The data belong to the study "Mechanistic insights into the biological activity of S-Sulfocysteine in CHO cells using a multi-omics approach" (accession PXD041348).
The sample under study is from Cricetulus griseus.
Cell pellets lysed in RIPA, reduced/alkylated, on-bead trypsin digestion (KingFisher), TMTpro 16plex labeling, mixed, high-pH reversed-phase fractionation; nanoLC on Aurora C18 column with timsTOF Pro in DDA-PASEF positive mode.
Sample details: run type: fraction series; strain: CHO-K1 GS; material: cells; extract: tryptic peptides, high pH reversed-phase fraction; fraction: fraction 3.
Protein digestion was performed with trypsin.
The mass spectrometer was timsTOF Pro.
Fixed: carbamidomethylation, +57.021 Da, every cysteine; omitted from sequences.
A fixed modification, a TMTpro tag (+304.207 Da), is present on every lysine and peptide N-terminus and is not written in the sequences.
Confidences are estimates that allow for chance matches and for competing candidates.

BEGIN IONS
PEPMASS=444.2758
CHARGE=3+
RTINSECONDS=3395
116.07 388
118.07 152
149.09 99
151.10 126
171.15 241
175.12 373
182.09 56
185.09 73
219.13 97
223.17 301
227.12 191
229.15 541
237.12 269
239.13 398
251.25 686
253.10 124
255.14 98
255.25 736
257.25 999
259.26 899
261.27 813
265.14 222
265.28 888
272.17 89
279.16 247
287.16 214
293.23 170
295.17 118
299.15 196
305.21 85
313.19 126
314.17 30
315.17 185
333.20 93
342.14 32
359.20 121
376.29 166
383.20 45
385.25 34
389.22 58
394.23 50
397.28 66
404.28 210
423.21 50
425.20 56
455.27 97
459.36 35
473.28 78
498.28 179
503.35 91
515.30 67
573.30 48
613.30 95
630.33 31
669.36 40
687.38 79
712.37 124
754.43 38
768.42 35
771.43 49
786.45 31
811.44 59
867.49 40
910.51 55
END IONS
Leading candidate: VVVVDSRPR 90%
Mods: only the fixed ones; Formula: C52[13C]7H104N16[15N]2O16; Precursor mass error: +0.2 ppm; Backbone bonds with an ion: 6 of 8; Protein match: Translation initiation factor eIF2B subunit delta (Eif2b4, A0A8C2MHI5); Location: 380-388; Neutral mass: 1329.806 Da; Stretches of unproven order: S6-R7
Fragment assignments: y_1 (175.12); y_2 (272.17); y_4 (515.30); y_5 (630.33); b_1 (404.28); b_2 (503.35); y_2-NH3 (255.14); y_4-NH3 (498.28); y_5-NH3 (613.30); y_6-NH3 (712.37); y_7-NH3 (811.44); y_8-NH3 (910.51); y_8-H2O++ (455.27); a_1 (376.29); cleaved tag (305.21)